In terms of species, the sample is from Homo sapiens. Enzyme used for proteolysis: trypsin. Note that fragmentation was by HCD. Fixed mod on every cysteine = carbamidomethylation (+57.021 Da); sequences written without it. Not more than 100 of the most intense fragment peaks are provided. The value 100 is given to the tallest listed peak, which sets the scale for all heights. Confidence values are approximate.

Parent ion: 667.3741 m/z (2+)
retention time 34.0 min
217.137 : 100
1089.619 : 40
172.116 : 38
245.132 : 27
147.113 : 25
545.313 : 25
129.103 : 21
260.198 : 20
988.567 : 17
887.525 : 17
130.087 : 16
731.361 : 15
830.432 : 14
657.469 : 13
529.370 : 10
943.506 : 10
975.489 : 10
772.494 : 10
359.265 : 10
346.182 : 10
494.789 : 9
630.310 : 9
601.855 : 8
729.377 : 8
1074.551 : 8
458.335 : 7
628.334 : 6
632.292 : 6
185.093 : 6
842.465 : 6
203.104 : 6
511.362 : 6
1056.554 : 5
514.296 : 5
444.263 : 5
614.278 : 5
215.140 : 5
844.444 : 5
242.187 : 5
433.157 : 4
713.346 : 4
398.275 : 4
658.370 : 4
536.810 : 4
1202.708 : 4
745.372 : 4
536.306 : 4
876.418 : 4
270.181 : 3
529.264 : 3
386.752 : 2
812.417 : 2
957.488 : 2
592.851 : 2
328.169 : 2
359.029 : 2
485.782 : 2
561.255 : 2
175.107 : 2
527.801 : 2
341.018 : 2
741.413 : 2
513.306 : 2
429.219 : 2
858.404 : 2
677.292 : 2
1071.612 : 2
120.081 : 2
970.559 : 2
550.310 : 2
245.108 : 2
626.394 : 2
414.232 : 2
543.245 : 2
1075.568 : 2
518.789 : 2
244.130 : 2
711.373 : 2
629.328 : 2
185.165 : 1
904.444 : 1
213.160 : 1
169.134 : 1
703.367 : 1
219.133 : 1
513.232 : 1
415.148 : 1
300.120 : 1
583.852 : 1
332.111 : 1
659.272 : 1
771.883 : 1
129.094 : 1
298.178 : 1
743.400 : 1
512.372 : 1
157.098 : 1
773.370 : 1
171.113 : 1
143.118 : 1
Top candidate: MLTTDDKAVVLK [high, 99%]
Modified residues: none
Theoretical neutral mass: 1332.7323 Da
Precursor mass error: +1.0 ppm
Matched intensity: 72%
Backbone bonds with an ion: 11 of 11
Taxon: Homo sapiens
Observed mass: 1332.734 Da
Order taken from the database: none
Fragment matches: 129.103 is y(1)-H2O, 130.087 is y(1)-NH3, 143.118 is internal-AV-CO, 147.113 is y(1), 171.113 is internal-AV, 175.107 is internal-TT-CO, 185.093 is internal-TT-H2O, 185.165 is internal-VL-CO, 203.104 is internal-TT, 213.160 is internal-VL, 215.140 is internal-LT, 217.137 is a(2), 242.187 is y(2)-H2O, 244.130 is internal-DK, 245.132 is b(2), 260.198 is y(2), 270.181 is internal-AVV, 328.169 is b(3)-H2O, 332.111 is internal-TDD, 346.182 is b(3), 359.265 is y(3), 386.752 is y(7)^2, 398.275 is internal-KAVV, 429.219 is b(4)-H2O, 433.157 is internal-TTDD, 444.263 is y(8)^2, 458.335 is y(4), 485.782 is y(9)-H2O^2, 494.789 is y(9)^2, 529.264 is b(10)-NH3^2, 529.370 is y(5), 536.306 is y(10)-H2O^2, 536.810 is y(10)-H2O^2 isotope, 545.313 is y(10)^2, 592.851 is y(11)-H2O^2, 601.855 is y(11)^2, 657.469 is y(6), 658.370 is parent-H2O^2, 659.272 is b(6)-H2O, 677.292 is b(6), 772.494 is y(7), 858.404 is b(8)-H2O, 876.418 is b(8), 887.525 is y(8), 957.488 is b(9)-H2O, 970.559 is y(9)-H2O, 975.489 is b(9), 988.567 is y(9), 1056.554 is b(10)-H2O, 1071.612 is y(10)-H2O, 1074.551 is b(10), 1089.619 is y(10), 1202.708 is y(11)